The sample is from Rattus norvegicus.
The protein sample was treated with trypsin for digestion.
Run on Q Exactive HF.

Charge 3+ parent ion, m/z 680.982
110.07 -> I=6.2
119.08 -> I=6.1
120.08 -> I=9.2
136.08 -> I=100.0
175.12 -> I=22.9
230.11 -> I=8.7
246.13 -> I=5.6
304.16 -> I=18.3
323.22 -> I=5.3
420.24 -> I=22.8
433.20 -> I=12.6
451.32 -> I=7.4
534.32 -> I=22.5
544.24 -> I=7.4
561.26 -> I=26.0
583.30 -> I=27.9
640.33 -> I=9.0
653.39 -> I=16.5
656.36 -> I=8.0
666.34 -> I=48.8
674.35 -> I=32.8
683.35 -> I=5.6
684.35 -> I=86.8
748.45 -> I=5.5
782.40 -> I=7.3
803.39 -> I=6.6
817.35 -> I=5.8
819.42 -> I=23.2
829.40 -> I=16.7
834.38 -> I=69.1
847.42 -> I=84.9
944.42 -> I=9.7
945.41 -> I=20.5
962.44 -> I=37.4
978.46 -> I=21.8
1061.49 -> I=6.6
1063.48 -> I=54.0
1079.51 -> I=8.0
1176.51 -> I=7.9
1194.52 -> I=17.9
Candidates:
* [TMTpro]-DYTYMTQC[Carbamidomethyl]LQEER	0.99
Modifications: a TMTpro tag on the N-terminus and carbamidomethylation on C8
Protein match: Transmembrane and coiled-coil domain family 2 (Tmcc2, D3ZE26)
Protein positions: 544-556
Taxon: Rattus norvegicus
Residues whose order the peaks leave open: none
Annotated peaks:
175.12: y1
304.16: y2
433.20: y3
561.26: y4
674.35: y5
834.38: y6
962.44: y7
1063.48: y8
1194.52: y9
420.24: b1
583.30: b2
684.35: b3
847.42: b4
978.46: b5
1079.51: b6
544.24: y4-NH3
817.35: y6-NH3
944.42: y7-H2O
945.41: y7-NH3
1176.51: y9-H2O
666.34: b3-H2O
829.40: b4-H2O
1061.49: b6-H2O
656.36: a3
819.42: a4
230.11: internal TQ
136.08: imm Y